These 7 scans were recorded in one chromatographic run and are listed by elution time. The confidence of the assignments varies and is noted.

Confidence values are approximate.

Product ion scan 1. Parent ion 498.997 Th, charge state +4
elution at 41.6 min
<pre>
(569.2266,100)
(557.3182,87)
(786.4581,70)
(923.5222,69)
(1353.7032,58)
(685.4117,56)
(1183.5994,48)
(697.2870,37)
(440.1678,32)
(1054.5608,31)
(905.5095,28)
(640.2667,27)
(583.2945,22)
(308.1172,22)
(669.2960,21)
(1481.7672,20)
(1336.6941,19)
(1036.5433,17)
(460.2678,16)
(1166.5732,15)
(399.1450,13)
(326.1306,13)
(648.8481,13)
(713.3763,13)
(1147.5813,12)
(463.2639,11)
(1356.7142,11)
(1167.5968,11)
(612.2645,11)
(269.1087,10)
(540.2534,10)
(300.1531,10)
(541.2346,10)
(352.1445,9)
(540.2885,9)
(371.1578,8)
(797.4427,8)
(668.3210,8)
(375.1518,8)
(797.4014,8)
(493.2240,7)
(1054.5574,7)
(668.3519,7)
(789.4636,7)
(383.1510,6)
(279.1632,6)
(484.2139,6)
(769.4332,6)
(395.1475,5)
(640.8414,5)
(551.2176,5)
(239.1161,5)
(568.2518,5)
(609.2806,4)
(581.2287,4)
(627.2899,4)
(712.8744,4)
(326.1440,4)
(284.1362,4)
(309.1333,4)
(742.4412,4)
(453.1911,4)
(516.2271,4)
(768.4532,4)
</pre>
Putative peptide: HGNW(ox)GAGLEMHTKPWVR selected as M+1 - 0.80; alternatively H(ox)GNWGAGLEMHTKPWVR selected as M+1 - 0.15
Same sequence; the site is what is uncertain.
Peak labels (top candidate): y3 at 460.2678 | y4 at 557.3182 | y4^2 at 279.1632 | y5 at 685.4117 | y6 at 786.4581 | y7 at 923.5222 | y8 at 1054.5608 | y9 at 1183.5994 | y10^2 at 648.8481 | y11 at 1353.7032 | y12^2 at 712.8744 | y13 at 1481.7672 | b3 at 309.1333 | y4-NH3 at 540.2885 | y6-H2O at 768.4532 | y6-NH3 at 769.4332 | y7-H2O at 905.5095 | y8-H2O at 1036.5433 | y9-NH3 at 1166.5732 | y9-H2O^2 at 583.2945 | y11-NH3 at 1336.6941 | y11-H2O^2 at 668.3519 | int(HT) at 239.1161 | int(MH) at 269.1087 | int(GLE) at 300.1531 | y12^2 isotope at 713.3763

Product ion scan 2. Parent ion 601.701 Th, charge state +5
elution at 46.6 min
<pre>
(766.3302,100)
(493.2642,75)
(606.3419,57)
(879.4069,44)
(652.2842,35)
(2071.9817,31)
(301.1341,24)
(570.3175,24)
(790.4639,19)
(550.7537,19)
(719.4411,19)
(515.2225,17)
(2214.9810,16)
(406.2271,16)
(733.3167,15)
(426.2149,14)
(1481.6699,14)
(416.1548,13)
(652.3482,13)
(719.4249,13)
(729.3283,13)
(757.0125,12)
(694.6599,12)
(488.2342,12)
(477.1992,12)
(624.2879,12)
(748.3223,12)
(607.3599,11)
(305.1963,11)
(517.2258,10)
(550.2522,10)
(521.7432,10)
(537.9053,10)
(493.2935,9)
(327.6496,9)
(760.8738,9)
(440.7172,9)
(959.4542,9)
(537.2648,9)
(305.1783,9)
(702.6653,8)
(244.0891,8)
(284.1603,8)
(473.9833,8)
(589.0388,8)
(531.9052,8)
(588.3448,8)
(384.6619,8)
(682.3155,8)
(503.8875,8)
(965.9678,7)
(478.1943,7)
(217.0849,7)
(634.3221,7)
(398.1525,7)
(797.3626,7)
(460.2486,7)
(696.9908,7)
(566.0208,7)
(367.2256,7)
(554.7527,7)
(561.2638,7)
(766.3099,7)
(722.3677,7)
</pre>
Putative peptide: HYDVHNLYGWSHTKPTYDALLSVTGK selected as M+2 - 0.90
Peak labels: y3 at 305.1783 | b2 at 301.1341 | b3 at 416.1548 | b4 at 515.2225 | b5 at 652.2842 | b6 at 766.3302 | b7 at 879.4069 | b8^2 at 521.7432 | b9^2 at 550.2522 | b12^3 at 503.8875 | b18 at 2214.9810 | b3-H2O at 398.1525 | b6-H2O at 748.3223 | b13-NH3^2 at 797.3626 | a5 at 624.2879 | int(PTYD) at 477.1992 | b9^2 isotope at 550.7537

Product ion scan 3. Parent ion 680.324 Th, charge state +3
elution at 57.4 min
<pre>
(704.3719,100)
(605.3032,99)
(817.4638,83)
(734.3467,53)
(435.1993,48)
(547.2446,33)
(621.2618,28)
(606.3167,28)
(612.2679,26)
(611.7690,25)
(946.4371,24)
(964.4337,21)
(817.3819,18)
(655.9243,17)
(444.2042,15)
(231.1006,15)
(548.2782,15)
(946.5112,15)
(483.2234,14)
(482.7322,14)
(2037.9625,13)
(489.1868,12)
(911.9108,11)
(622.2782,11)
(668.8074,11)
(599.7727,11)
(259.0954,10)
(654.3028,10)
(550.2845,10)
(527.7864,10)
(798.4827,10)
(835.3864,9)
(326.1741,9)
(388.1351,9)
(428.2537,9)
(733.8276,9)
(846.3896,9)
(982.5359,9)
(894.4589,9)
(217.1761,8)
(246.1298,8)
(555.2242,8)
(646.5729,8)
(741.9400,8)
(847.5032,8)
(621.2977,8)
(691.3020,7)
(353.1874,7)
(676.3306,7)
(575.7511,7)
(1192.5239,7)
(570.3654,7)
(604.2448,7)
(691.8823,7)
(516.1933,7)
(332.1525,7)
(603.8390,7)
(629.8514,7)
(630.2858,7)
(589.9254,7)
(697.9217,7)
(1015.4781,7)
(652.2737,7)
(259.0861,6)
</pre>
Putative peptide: FRSN(deam)DITEEELVGLMER - 0.90
Peak labels: y3 at 435.1993 | y4 at 548.2782 | y5 at 605.3032 | y6 at 704.3719 | y7 at 817.4638 | y8 at 946.5112 | b5 at 621.2618 | b6 at 734.3467 | b7 at 835.3864 | b8 at 964.4337 | b9^2 at 547.2446 | b10^2 at 611.7690 | b5-NH3 at 604.2448 | b7-H2O at 817.3819 | b8-H2O at 946.4371 | int(EEE) at 388.1351 | b10^2 isotope at 612.2679

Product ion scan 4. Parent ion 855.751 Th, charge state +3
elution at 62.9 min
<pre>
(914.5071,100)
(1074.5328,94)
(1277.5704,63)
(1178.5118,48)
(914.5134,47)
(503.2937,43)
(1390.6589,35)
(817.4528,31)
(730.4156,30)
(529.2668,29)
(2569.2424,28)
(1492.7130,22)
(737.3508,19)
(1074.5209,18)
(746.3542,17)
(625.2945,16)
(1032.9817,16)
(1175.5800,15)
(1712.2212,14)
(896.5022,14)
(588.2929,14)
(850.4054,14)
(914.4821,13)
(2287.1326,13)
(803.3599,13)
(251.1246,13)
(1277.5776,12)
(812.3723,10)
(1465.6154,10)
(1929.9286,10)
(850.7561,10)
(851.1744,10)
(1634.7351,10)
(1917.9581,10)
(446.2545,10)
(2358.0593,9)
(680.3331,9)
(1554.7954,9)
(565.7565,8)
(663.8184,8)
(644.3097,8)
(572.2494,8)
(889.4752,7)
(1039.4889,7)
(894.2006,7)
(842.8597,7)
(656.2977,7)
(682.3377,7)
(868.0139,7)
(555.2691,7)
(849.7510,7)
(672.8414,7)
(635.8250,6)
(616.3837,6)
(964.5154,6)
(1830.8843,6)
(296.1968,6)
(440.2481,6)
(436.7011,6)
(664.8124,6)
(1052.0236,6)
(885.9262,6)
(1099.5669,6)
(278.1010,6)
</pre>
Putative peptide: FMWNEHLGYVLTC(cam)PSNLGTGLR - 0.90
Peak labels: y5 at 503.2937 | y6 at 616.3837 | y7 at 730.4156 | y8 at 817.4528 | y9 at 914.5071 | y10 at 1074.5328 | y11 at 1175.5800 | y11^2 at 588.2929 | y20 at 2287.1326 | b9 at 1178.5118 | b10 at 1277.5776 | b11 at 1390.6589 | b12^2 at 746.3542 | y9-H2O at 896.5022 | y10-NH3^2 at 529.2668 | y12-H2O^2 at 635.8250 | b12-H2O^2 at 737.3508 | b13-NH3 at 1634.7351 | a2 at 251.1246 | prec-H2O^3 at 849.7510

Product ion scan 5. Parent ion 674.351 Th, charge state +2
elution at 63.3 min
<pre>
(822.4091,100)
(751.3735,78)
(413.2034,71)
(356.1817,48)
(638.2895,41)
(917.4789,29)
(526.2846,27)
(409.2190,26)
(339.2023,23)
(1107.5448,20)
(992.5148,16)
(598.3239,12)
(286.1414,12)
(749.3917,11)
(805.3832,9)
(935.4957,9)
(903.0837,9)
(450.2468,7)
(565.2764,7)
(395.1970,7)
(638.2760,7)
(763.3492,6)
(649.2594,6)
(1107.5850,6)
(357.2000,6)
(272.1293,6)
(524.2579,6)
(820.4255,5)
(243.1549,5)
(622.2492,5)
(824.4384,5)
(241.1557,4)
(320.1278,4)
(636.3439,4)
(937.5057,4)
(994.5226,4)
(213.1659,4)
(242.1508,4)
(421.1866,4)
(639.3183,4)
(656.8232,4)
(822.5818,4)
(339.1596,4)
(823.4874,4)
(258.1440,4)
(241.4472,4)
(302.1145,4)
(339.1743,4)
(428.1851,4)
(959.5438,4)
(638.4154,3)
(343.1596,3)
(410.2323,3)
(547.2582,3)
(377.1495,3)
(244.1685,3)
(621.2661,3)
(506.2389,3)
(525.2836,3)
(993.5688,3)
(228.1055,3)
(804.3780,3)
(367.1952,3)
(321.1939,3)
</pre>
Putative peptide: (fo)-IVDGLAINDFSR - 0.90
Peak labels: y3 at 409.2190 | y5 at 638.2895 | y6 at 751.3735 | y7 at 822.4091 | y8 at 935.4957 | y9 at 992.5148 | y10 at 1107.5448 | b2 at 241.1557 | b3 at 356.1817 | b4 at 413.2034 | b5 at 526.2846 | y4-H2O at 506.2389 | y5-NH3 at 621.2661 | y7-NH3 at 805.3832 | y8-H2O at 917.4789 | b4-H2O at 395.1970 | int(GLA) at 242.1508 | int(DGL) at 286.1414 | int(IND) at 343.1596

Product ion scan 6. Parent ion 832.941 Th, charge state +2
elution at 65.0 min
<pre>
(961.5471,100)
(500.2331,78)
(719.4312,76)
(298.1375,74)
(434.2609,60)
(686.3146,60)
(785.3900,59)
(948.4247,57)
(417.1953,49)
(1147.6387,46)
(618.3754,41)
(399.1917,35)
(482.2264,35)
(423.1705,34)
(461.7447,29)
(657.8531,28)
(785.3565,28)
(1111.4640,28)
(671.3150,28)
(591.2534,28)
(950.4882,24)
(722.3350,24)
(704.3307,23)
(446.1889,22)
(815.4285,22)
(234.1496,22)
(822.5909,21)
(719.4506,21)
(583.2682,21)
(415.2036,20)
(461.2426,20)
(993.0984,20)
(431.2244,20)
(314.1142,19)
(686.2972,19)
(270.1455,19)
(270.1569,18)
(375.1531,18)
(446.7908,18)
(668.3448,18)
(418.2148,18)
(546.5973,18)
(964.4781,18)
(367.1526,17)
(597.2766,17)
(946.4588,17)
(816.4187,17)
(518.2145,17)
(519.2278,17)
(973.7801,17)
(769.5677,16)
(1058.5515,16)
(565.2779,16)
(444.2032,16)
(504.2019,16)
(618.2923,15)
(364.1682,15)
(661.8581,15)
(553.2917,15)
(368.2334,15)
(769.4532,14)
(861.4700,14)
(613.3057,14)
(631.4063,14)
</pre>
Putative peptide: DSITTWQ(deam)ITAISLSK - 0.85
Peak labels: y4 at 434.2609 | y6 at 618.3754 | y7 at 719.4312 | y9 at 961.5471 | y10 at 1147.6387 | b4 at 417.1953 | b6 at 704.3307 | b8 at 946.4588 | b3-H2O at 298.1375 | b4-H2O at 399.1917 | b5-H2O at 500.2331 | b6-H2O at 686.3146

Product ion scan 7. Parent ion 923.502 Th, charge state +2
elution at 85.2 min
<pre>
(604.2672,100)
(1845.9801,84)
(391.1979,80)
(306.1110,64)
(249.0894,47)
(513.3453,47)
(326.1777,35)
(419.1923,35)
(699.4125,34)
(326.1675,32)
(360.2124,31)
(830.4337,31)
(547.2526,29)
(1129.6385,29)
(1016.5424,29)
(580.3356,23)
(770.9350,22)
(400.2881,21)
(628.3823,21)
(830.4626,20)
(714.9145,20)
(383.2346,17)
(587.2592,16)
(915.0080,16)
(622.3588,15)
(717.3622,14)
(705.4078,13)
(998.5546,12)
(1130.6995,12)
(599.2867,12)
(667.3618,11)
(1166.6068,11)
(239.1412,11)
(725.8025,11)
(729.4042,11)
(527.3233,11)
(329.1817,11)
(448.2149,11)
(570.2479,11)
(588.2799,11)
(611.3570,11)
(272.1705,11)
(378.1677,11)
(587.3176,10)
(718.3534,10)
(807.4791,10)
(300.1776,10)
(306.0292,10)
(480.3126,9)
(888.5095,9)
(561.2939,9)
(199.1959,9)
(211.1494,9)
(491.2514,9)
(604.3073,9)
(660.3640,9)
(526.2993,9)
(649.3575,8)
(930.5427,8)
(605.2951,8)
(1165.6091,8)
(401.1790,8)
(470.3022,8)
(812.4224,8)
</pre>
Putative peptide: (fo)-YGGLQGLLSVMADIRPK - 0.90
Peak labels: y4 at 513.3453 | y5 at 628.3823 | y6 at 699.4125 | y7 at 830.4626 | y10 at 1129.6385 | y14^2 at 770.9350 | b2 at 249.0894 | b3 at 306.1110 | b4 at 419.1923 | b5 at 547.2526 | b6 at 604.2672 | b7 at 717.3622 | b8 at 830.4337 | b10 at 1016.5424 | y3-NH3 at 383.2346 | y5-NH3 at 611.3570 | y9-H2O at 998.5546 | y13-H2O^2 at 705.4078 | b4-H2O at 401.1790 | b8-H2O at 812.4224 | a4 at 391.1979 | prec at 1845.9801

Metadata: The digestion used trypsin. Instrument: timsTOF Pro.